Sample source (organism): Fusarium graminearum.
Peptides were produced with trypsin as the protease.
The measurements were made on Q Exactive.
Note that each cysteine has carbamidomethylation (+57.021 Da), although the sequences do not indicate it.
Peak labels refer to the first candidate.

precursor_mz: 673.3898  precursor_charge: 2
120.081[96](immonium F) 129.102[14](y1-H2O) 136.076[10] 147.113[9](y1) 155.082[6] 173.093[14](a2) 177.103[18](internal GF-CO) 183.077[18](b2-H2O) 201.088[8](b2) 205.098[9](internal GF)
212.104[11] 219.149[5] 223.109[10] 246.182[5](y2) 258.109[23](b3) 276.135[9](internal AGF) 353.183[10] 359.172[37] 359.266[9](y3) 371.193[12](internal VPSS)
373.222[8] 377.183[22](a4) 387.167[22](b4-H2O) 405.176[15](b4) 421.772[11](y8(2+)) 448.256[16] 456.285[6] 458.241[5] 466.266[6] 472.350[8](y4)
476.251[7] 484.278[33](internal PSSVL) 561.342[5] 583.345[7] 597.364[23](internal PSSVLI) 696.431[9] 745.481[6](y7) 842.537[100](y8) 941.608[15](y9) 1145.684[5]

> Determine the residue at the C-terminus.
Lysine (K).

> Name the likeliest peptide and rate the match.
EAGFVPSSVLIVK (prob. 0.99)

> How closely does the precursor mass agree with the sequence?
Calc. m/z 673.3899, error -0.2 ppm.

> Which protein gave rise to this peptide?
C2H2-type domain-containing protein (FUG_LOCUS34916, A0A2H3G0H1, Gibberella zeae), residues 305 to 317.

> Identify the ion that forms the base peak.
The ion y8 gives the peak at m/z 842.537; it corresponds to the last 8 residues (PSSVLIVK), charge 1+.